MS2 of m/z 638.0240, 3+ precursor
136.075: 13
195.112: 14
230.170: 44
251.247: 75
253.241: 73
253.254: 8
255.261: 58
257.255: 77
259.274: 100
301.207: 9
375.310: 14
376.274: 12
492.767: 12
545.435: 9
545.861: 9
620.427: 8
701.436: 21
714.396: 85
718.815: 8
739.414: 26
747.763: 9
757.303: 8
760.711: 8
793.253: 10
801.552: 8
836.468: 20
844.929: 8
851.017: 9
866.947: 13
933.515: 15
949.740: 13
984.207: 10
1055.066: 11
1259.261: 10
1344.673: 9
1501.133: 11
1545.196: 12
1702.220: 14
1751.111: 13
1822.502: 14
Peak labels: 230.170 intact tag; 301.207 b1; 376.274 y1; 714.396 b5; 739.414 y4; 836.468 y5; 933.515 y6
Peptide: (tmt)-AVGQEPPAPPSEFK(tmt) - 90%
Modified residues: a TMT 6/10/11-plex tag on the N-terminus and a TMT 6/10/11-plex tag on K14
Elemental formula: C82[13C]8H140N18[15N]2O25
Precursor error: -0.3 ppm
Bond coverage: 6 of 13
Residues the ladder does not order: V2-E5, P6-A8, S11-F13

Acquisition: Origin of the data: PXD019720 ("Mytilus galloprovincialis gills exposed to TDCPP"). Organism(s): Mytilus galloprovincialis. The sample: run type: fraction series; material: gills; mixed conditions: control, solvent control (acetone) and TDCPP 10 µg/L at 7 and 28 days; extract: high pH reversed-phase peptide fraction; fraction: fraction 4. The digestion used trypsin. Mass spectrometer used: LTQ Orbitrap Elite.